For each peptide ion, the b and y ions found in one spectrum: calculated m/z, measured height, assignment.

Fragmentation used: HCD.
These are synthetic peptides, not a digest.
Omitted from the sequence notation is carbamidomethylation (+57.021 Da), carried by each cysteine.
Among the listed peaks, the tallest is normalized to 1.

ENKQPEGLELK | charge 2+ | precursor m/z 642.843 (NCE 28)
147.113|0.110 [y1]
244.093|0.020 [b2]
260.197|0.140 [y2]
372.188|0.050 [b3]
389.239|0.030 [y3]
500.246|0.220 [b4]
521.301|0.130 [y9 2+]
559.345|0.070 [y5]
578.322|0.070 [y10 2+]
785.440|1.000 [y7]
913.499|0.120 [y8]
1025.490|0.040 [b9]
1041.594|0.050 [y9]
1138.574|0.020 [b10]

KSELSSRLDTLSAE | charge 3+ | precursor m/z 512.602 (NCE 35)
148.060|1.000 [y1]
173.092|0.020 [b3 2+]
216.134|0.050 [b2]
219.098|0.330 [y2]
306.130|0.040 [y3]
345.177|0.020 [b3]
394.717|0.020 [b7 2+]
451.259|0.020 [b8 2+]
458.261|0.020 [b4]
508.772|0.190 [b9 2+]
545.293|0.070 [b5]
559.296|0.390 [b10 2+]
615.838|0.160 [b11 2+]
659.354|0.220 [b12 2+]
694.873|0.050 [b13 2+]
1016.537|0.040 [b9]
1117.585|0.040 [b10]

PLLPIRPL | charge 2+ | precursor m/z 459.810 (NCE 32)
132.102|0.020 [y1]
211.144|0.630 [b2]
229.155|0.030 [y2]
298.200|0.100 [y5 2+]
324.228|0.060 [b3]
385.256|0.020 [y3]
498.340|0.040 [y4]
595.393|1.000 [y5]
690.466|0.010 [b6]
708.477|0.490 [y6]
821.561|0.190 [y7]

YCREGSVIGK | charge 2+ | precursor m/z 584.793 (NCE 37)
147.113|0.300 [y1]
204.134|1.000 [y2]
317.218|0.240 [y3]
324.101|0.040 [b2]
377.153|0.040 [b6 2+]
416.287|0.020 [y4]
426.687|0.020 [b7 2+]
480.202|0.060 [b3]
503.261|0.020 [y9 2+]
560.340|0.020 [y6]
609.245|0.040 [b4]
666.266|0.040 [b5]
753.298|0.400 [b6]
845.484|0.030 [y8]
852.367|0.940 [b7]
965.451|0.290 [b8]
1022.472|0.150 [b9]

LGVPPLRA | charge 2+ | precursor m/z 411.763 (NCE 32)
171.113|0.130 [b2]
228.650|0.060 [y4 2+]
246.156|0.030 [y2]
270.181|0.040 [b3]
277.176|0.470 [y5 2+]
326.711|0.040 [y6 2+]
359.240|0.030 [y3]
456.293|0.580 [y4]
553.346|1.000 [y5]
652.414|0.040 [y6]
709.436|0.180 [y7]